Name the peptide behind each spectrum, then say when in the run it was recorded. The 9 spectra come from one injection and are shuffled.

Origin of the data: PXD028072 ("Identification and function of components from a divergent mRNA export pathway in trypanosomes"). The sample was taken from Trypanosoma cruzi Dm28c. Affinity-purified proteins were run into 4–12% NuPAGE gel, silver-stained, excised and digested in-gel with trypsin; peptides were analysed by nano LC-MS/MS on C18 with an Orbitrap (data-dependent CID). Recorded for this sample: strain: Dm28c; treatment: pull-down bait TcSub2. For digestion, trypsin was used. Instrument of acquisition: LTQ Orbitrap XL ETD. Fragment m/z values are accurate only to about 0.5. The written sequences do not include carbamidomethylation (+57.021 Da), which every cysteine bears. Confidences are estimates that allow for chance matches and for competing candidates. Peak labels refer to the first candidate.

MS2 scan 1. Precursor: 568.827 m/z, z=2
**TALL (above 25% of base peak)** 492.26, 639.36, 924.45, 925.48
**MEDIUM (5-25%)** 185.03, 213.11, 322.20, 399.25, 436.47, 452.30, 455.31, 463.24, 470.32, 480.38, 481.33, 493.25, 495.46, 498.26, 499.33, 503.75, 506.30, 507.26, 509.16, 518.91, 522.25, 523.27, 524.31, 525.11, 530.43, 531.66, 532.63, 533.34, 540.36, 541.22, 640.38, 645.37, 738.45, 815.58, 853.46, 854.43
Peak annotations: y2 322.20, y4 492.26, y5 639.36, y6 738.45, y7 853.46, y8 924.45, y8²⁺ 463.24, b2 213.11, b4 399.25, b5 498.26, b6 645.37, b8 815.58, b5-H2O 480.38, a2 185.03, a5 470.32, y4 M+1 493.25, b5 M+1 499.33, y5 M+1 640.38, y7 M+1 854.43, y8 M+1 925.48
Potential peptides: {"LVADVFGLFR": 0.99}
RT: 70.2 min

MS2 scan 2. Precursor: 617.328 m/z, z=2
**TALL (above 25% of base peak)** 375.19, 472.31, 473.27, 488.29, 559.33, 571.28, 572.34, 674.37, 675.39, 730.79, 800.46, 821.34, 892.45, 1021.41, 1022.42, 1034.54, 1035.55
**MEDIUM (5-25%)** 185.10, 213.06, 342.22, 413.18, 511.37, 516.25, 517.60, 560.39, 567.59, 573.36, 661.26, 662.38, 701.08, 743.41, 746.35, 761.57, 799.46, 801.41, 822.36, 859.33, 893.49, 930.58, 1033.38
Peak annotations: y3 375.19, y4 488.29, y5 559.33, y6 674.37, y7 821.34, y8 892.45, y9 1021.41, y9²⁺ 511.37, b2 213.06, b3 342.22, b4 413.18, b7 746.35, b8 859.33, b9 930.58, a2 185.10, y7 M+1 822.36, y8 M+1 893.49, y9 M+1 1022.42
Potential peptides: {"VLEAFDALAER": 0.99}
RT: 56.3 min

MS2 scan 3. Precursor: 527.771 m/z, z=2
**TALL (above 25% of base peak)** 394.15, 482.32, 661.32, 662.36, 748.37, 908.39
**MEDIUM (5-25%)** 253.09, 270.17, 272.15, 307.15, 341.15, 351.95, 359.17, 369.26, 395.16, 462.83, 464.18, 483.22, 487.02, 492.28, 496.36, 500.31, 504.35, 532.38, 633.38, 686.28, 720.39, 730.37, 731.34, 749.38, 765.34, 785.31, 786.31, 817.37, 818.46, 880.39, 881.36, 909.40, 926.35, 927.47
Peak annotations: y2 307.15, y3 394.15, y5 686.28, y6 785.31, b2 270.17, b3 369.26, b4 532.38, b5 661.32, b6 748.37, b7 908.39, b2-NH3 253.09, b6-H2O 730.37, a3 341.15, a4 504.35, a5 633.38, a6 720.39, a7 880.39, y3 M+1 395.16, b5 M+1 662.36, b6 M+1 749.38, y6 M+1 786.31, b7 M+1 909.40
Potential peptides: {"LRVYESCK": 0.99}
RT: 25.8 min

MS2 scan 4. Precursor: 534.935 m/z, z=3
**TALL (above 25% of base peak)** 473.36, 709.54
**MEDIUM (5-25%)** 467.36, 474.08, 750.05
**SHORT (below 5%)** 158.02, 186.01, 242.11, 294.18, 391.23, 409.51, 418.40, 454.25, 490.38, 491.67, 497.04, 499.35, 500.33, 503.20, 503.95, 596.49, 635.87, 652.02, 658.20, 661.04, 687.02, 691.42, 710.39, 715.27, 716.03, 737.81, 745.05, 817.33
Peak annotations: y7²⁺ 409.51, y8²⁺ 473.36, y10²⁺ 596.49, y11²⁺ 661.04, y12²⁺ 709.54, y13³⁺ 497.04, b2 186.01, b6 658.20
Potential peptides: {"NAPEFVKPDASNWK": 0.99}
RT: 41.7 min

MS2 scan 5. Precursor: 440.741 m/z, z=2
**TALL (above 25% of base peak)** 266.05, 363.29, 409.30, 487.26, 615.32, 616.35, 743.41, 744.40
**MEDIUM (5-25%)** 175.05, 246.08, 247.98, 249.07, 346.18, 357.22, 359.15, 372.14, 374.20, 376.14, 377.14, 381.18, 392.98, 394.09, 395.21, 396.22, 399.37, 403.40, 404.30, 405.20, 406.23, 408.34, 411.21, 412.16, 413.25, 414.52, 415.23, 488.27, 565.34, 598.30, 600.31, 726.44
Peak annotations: y1 175.05, y2 246.08, y3 374.20, y4 487.26, y5 615.32, y6 743.41, y6²⁺ 372.14, b2 266.05, b3 394.09, y3-NH3 357.22, y5-NH3 598.30, y6-NH3 726.44, b2-NH3 249.07, b3-H2O 376.14, y4 M+1 488.27, y5 M+1 616.35, y6 M+1 744.40
Potential peptides: {"HQQLQAR": 0.99}
RT: 18.4 min

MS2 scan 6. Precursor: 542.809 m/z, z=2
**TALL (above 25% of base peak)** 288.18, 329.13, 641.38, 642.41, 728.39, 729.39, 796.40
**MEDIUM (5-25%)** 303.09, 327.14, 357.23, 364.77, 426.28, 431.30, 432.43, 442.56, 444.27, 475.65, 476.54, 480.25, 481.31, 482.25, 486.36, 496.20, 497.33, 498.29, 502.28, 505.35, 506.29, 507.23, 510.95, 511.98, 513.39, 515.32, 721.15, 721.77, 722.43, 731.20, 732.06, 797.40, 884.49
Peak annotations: y2 303.09, y3 431.30, y5 641.38, y6 728.39, y6²⁺ 364.77, y8 884.49, y9²⁺ 486.36, b4 357.23, b5 444.27, b5-H2O 426.28, a4 329.13, y5 M+1 642.41, y6 M+1 729.39
Potential peptides: {"LSGVSPLQQR": 0.99}
RT: 37.1 min

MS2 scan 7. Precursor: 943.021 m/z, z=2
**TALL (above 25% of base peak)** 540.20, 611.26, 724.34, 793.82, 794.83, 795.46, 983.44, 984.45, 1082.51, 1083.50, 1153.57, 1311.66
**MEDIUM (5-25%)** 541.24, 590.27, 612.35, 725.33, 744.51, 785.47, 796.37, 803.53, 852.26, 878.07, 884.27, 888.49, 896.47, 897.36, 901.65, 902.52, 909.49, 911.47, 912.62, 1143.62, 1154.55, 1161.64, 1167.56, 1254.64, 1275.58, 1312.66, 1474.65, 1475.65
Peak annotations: y4 540.20, y5 611.26, y6 724.34, y7 795.46, y8 896.47, y9 983.44, y10 1082.51, y11 1153.57, y12 1254.64, y13 1311.66, y14 1474.65, y15²⁺ 794.83, b8 803.53, b9 902.52, b12 1161.64, b12-H2O 1143.62, b8-H2O or y15-H2O²⁺ 785.47, y4 M+1 541.24, y5 M+1 612.35, y6 M+1 725.33, y7 M+1 796.37, y9 M+1 984.45, y10 M+1 1083.50, y11 M+1 1154.55, y13 M+1 1312.66, y14 M+1 1475.65
Potential peptides: {"ALLIYGTAVSTAIAPHMR": 0.99}
RT: 56.6 min

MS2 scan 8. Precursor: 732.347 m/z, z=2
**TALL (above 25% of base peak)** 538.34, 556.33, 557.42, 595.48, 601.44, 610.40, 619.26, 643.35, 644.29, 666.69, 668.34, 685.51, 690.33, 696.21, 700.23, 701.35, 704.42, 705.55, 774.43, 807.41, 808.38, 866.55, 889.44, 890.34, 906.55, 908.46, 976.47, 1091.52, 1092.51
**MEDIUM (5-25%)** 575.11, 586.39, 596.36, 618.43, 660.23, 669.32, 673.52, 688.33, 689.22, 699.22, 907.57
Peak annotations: y5 556.33, y6 643.35, y7 774.43, y8 889.44, y9 976.47, y10 1091.52, y11²⁺ 610.40, b5 575.11, b6 690.33, b8 908.46, y5-H2O 538.34, y5 M+1 557.42, y6 M+1 644.29, y10 M+1 1092.51
Potential peptides: {"MLQDSDMSPAQLK": 0.99}
RT: 44.0 min

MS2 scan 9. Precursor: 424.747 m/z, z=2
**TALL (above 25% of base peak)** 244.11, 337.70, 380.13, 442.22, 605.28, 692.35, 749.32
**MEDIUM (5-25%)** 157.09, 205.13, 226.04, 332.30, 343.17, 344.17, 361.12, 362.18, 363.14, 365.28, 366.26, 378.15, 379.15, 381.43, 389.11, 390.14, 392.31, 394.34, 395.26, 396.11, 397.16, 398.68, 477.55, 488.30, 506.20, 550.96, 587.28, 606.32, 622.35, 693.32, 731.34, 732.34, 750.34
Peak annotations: y3 343.17, y4 442.22, y6 692.35, y7 749.32, b2 157.09, b5 506.20, y6-H2O²⁺ 337.70, y7-H2O 731.34, b3-H2O 226.04, b4-H2O 389.11, b5-H2O 488.30, b6-H2O 587.28, a4 379.15, y2 or b3 244.11, y5 or b6 605.28, y6 M+1 693.32, y7 M+1 750.34
Potential peptides: {"VGSYVVPK": 0.99}
RT: 33.1 min